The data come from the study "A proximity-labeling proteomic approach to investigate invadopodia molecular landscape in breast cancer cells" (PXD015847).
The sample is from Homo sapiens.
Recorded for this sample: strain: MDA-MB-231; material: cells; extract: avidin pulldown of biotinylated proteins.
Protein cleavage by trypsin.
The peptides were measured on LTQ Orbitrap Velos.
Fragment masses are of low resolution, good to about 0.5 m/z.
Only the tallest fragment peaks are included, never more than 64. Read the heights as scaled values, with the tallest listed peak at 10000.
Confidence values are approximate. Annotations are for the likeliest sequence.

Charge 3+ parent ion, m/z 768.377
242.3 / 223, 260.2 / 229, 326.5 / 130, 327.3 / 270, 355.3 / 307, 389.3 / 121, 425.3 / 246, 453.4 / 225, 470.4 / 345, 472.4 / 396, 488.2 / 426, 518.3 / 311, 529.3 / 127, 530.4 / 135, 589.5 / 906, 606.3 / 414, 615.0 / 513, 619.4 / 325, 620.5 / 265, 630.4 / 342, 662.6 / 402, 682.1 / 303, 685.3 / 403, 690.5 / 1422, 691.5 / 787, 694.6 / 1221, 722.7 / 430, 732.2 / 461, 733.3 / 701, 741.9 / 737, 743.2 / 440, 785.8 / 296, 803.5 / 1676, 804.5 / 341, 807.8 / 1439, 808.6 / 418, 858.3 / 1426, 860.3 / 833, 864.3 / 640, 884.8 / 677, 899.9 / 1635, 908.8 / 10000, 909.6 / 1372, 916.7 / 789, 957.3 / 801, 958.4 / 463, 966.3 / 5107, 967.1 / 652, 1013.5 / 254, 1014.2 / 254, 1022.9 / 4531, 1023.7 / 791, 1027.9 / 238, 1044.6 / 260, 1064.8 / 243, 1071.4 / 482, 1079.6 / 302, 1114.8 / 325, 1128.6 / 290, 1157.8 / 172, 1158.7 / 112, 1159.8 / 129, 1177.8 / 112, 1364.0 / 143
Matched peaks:
* 389.3 = y(3)
* 518.3 = y(4)
* 589.5 = y(5)
* 690.5 = y(6)
* 803.5 = y(7)
* 916.7 = y(8)
* 1044.6 = y(9)
* 743.2 = y(13)^2+
* 860.3 = y(15)^2+
* 908.8 = y(16)^2+
* 966.3 = y(17)^2+
* 1022.9 = y(18)^2+
* 260.2 = b(2)
* 488.2 = b(4)
* 1128.6 = b(10)
* 630.4 = b(11)^2+
* 694.6 = b(12)^2+
* 858.3 = b(15)^2+
* 957.3 = y(17)-18^2+
* 242.3 = b(2)-18
* 355.3 = b(3)-18
* 470.4 = b(4)-18
* 807.8 = b(14)^2+ or y(14)-18^2+
* 899.9 = y(16)-18^2+ or y(16)-17^2+
* 691.5 = y(6) isotope
* 804.5 = y(7) isotope
Candidate: D[Carbamidomethyl]SLDPSFTHAMQLLTAEIEK 50%; [Carbamidomethyl]-DSLDPSFTHAMQLLTAEIEK 20%